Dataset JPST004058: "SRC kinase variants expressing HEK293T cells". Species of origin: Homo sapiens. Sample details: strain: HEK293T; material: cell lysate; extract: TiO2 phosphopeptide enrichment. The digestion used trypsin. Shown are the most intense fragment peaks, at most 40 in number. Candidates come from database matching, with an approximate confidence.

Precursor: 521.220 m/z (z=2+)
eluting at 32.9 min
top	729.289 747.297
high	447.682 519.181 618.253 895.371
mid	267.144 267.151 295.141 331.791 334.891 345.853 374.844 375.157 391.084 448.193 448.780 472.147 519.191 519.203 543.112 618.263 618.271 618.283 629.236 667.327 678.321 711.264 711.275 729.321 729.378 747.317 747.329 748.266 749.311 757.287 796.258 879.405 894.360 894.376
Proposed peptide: FFEVY[+79.9663]EK [98%]
Modified residues: phosphorylation on Y5
Elemental formula: C48H65N8O16P
Intensity explained: 60%
Bonds covered: 4 of 6
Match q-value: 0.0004
Stretches of unproven order: Y5-K7
Fragment ions:
  267.151 a2
  295.141 b2
  447.682 y6++
  472.147 internal EVY[+79.9663]
  519.181 y3
  618.253 y4
  729.289 y5-H2O
  747.297 y5
  748.266 b5-H2O
  894.360 y6